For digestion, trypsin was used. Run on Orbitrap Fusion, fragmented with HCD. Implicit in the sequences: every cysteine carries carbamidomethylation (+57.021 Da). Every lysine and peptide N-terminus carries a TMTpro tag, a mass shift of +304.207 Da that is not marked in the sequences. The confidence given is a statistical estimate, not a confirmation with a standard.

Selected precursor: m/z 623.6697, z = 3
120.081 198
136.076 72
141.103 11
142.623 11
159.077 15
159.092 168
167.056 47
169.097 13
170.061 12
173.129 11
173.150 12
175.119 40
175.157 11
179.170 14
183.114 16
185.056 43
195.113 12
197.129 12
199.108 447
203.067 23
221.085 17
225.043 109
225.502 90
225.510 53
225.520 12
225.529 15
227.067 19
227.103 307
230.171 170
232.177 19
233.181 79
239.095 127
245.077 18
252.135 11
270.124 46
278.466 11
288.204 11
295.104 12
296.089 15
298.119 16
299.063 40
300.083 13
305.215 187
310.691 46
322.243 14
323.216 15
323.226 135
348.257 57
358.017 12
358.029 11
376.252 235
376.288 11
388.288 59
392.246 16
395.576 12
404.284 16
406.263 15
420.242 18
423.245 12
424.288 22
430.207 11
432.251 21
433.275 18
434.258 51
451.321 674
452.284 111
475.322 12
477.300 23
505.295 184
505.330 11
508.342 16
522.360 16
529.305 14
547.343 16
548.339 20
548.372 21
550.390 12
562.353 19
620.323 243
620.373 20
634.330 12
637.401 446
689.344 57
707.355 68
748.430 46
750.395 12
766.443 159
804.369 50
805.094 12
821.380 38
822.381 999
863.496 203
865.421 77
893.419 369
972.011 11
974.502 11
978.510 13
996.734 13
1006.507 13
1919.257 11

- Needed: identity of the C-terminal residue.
  K, that is, lysine.

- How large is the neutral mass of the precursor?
  It is 1867.987 Da, since (m/z − 1.00728) × 3 gives that value.

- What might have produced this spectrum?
  AEDSDAIPEWK
Confidence: very high, 99%

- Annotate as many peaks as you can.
  y1 = 451.321, y2 = 637.401, y3 = 766.443, y4 = 863.496, y4++ = 432.251, b1 = 376.252, b2 = 505.295, b3 = 620.323, b4 = 707.355, b5 = 822.381, b6 = 893.419, b7 = 1006.507, y2-NH3 = 620.373, y2-NH3++ = 310.691, y3-H2O = 748.430, y4-H2O++ = 423.245, b4-H2O = 689.344, b5-H2O = 804.369, a1 = 348.257, a2 = 477.300, a6 = 865.421, a7 = 978.510, internal DS-H2O = 185.056, internal PE-CO = 199.108, internal DS = 203.067, internal ED-H2O = 227.067, internal PE = 227.103, internal ED = 245.077, imm(W) = 159.092, intact tag = 305.215

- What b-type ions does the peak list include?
  b1, b2, b3, b4, b5, b6 and b7.

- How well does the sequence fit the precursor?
  Calc. m/z 623.6677, error +3.2 ppm.